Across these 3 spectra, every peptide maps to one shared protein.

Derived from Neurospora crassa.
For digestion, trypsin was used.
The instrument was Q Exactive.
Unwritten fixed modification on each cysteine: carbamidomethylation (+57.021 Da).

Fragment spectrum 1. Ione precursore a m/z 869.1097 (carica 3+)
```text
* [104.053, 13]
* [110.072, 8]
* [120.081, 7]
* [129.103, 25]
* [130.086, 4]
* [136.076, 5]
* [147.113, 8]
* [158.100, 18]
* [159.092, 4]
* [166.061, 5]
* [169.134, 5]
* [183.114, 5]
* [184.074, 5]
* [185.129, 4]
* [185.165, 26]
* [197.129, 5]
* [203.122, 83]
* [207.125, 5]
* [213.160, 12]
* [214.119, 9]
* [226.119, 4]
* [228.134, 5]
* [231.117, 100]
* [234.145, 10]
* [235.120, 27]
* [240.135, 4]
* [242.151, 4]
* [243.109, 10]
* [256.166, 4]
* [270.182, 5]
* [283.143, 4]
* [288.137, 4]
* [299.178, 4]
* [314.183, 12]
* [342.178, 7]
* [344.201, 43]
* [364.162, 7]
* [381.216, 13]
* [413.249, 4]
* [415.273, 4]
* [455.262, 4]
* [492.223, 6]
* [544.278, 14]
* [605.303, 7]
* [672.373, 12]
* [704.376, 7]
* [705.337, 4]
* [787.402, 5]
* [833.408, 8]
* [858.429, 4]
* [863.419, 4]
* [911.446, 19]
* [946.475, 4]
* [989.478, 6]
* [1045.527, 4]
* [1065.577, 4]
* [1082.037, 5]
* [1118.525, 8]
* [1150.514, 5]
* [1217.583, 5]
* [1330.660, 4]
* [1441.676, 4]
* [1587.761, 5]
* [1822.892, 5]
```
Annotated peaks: 104.05 [imm(M)], 110.07 [imm(H)], 120.08 [imm(F)], 129.10 [y1-H2O], 130.09 [y1-NH3], 136.08 [imm(Y)], 147.11 [y1], 169.13 [int(VP-CO)], 185.17 [int(VL-CO)], 197.13 [int(VP)], 203.12 [a2], 207.13 [int(PH-CO)], 213.16 [int(VL)], 214.12 [int(GGV)], 228.13 [int(VGA)], 231.12 [b2], 234.15 [y2], 235.12 [int(PH)], 242.15 [int(QL)], 243.11 [int(GAGG)], 270.18 [int(LVG)], 344.20 [b3], 364.16 [int(PHE)], 381.22 [y3], 492.22 [int(PHEQ)], 544.28 [y4], 605.30 [int(PHEQL)], 672.37 [y5], 704.38 [int(PHEQLV)], 787.40 [y6], 858.43 [y7], 911.45 [y15++], 989.48 [y8], 1082.04 [y20++], 1118.53 [y9], 1217.58 [y10], 1330.66 [y11], 1587.76 [y13]
ID: MVLVGAGGVPHEQLVEMADKYFSK - 99%

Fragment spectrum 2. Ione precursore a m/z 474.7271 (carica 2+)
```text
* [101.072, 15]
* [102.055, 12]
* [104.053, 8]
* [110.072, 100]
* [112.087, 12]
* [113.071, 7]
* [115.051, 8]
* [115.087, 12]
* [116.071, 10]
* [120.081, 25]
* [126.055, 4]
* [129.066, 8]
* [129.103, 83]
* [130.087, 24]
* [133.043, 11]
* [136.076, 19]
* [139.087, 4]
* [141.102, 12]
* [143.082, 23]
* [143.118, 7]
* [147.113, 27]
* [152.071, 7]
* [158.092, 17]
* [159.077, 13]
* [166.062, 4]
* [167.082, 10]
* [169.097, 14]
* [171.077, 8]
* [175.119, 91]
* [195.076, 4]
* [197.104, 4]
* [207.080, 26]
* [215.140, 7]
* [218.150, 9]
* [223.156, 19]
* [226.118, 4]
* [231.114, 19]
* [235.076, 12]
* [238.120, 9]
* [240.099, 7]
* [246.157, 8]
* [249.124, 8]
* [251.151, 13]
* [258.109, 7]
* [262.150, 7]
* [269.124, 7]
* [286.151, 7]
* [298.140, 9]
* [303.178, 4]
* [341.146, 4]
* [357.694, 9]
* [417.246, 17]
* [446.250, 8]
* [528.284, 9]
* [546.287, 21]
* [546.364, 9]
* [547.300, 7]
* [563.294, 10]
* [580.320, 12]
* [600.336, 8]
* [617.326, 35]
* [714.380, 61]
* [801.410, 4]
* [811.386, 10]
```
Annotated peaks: 102.06 [imm(E)], 104.05 [imm(M)], 112.09 [imm(R-NH3)], 158.09 [y1-NH3], 171.08 [b2-CH4SO], 175.12 [y1], 207.08 [a2], 235.08 [b2], 286.15 [y2-H2O], 298.14 [int(PAE)], 357.69 [y6++], 417.25 [y3], 528.28 [y4-H2O], 546.29 [y4], 617.33 [y5], 714.38 [y6], 801.41 [y7]
ID: M(ox)SPAEIER - 99%

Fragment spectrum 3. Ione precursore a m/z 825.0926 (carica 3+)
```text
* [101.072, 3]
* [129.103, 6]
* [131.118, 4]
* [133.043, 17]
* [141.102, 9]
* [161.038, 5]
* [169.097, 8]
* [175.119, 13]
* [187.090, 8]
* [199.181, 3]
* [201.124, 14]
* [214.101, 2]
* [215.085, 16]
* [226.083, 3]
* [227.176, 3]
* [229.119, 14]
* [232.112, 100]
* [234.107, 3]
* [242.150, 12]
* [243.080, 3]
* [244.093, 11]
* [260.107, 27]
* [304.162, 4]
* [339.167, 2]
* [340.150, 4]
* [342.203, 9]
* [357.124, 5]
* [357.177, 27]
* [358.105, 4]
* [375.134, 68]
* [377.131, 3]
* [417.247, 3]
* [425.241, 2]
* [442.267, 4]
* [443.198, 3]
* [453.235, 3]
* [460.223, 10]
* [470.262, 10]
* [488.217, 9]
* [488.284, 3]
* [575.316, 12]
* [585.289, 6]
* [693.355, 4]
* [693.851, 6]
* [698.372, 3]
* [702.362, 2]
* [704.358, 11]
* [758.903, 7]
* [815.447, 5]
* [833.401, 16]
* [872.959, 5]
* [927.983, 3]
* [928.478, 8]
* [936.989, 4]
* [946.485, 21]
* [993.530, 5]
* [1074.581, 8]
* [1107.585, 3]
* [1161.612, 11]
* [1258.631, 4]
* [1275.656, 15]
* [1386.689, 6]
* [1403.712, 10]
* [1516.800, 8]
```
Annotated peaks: 101.07 [imm(Q)], 133.04 [a1], 175.12 [y1], 199.18 [int(IL-CO)], 201.12 [int(DI-CO)], 227.18 [int(IL)], 229.12 [int(DI)], 232.11 [a2], 242.15 [int(LQ)], 244.09 [int(QD)], 260.11 [b2], 304.16 [y2], 342.20 [int(DIL)], 357.12 [b3-H2O], 357.18 [int(LQD)], 375.13 [b3], 417.25 [y3], 460.22 [a4], 470.26 [int(DILQ)], 488.22 [b4], 488.28 [y4], 575.32 [y5], 693.36 [y12-H2O++], 693.85 [y12-NH3++], 702.36 [y12++], 704.36 [y6], 758.90 [y13++], 815.45 [y14++], 833.40 [y7], 872.96 [y15++], 927.98 [y16-H2O++], 928.48 [y8-H2O], 936.99 [y16++], 946.49 [y8], 993.53 [y17++], 1074.58 [y9], 1107.59 [y19++], 1161.61 [y10], 1258.63 [y11-NH3], 1275.66 [y11], 1386.69 [y12-NH3], 1403.71 [y12], 1516.80 [y13]
ID: CVDILQDILQNSKLEESAIER - 99%

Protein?
Mitochondrial-processing peptidase subunit beta (pep, P11913).

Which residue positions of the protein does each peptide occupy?
CVDILQDILQNSKLEESAIER (136-156), MVLVGAGGVPHEQLVEMADKYFSK (222-245), MSPAEIER (420-427).

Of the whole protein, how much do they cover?
53 of its 476 residues (11%).